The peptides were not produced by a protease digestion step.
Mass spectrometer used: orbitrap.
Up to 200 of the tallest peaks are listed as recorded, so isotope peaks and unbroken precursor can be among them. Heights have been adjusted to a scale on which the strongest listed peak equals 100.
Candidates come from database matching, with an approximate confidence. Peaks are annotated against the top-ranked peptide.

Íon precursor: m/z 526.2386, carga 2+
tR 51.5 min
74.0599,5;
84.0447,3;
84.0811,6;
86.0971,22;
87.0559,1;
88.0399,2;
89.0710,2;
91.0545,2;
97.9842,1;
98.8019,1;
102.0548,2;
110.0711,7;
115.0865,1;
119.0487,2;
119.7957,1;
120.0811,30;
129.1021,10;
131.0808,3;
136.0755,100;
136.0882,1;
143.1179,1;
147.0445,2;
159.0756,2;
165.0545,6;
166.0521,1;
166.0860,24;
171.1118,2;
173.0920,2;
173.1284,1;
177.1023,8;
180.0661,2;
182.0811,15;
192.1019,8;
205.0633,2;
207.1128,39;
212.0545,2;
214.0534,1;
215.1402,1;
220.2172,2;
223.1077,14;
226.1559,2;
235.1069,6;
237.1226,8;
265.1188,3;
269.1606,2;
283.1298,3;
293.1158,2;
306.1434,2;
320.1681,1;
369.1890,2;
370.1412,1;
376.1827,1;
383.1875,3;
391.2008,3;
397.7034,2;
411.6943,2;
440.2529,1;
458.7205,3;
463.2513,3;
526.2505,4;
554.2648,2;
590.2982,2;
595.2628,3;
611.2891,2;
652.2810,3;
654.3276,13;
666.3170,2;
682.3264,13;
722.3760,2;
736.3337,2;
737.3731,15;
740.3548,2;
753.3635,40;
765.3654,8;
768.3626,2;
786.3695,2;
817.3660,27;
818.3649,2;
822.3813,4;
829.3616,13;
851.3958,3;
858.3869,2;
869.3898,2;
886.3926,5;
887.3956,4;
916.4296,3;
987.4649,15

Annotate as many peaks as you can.
166.0860,y1 +F
223.1077,y2 +G
370.1412,y3 +M[Oxidation]
817.3660,y7
235.1069,b2 +AY
554.2648,b4 +YR
611.2891,b5 +G
306.1434,b5++
682.3264,b6 +A
829.3616,b7 +M[Oxidation]
886.3926,b8 +G
590.2982,y6-CH4SO
753.3635,y7-CH4SO
916.4296,y8-CH4SO
765.3654,b7-CH4SO
822.3813,b8-CH4SO
207.1128,a2
858.3869,a8
205.0633,int M[Oxidation]G
320.1681,int YR
120.0811,immonium F
136.0755,immonium Y
818.3649,y7 M+1
887.3956,b8 M+1

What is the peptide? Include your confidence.
AYYRGAM[Oxidation]GF 0.99

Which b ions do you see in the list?
b2, b4, b5, b6, b7 and b8.

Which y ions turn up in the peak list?
y1, y2, y3 and y7.

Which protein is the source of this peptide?
Ras-related protein Rab-3B (RAB3B, P20337), residues 90 to 98 (not unique: other genes encoding it, 3).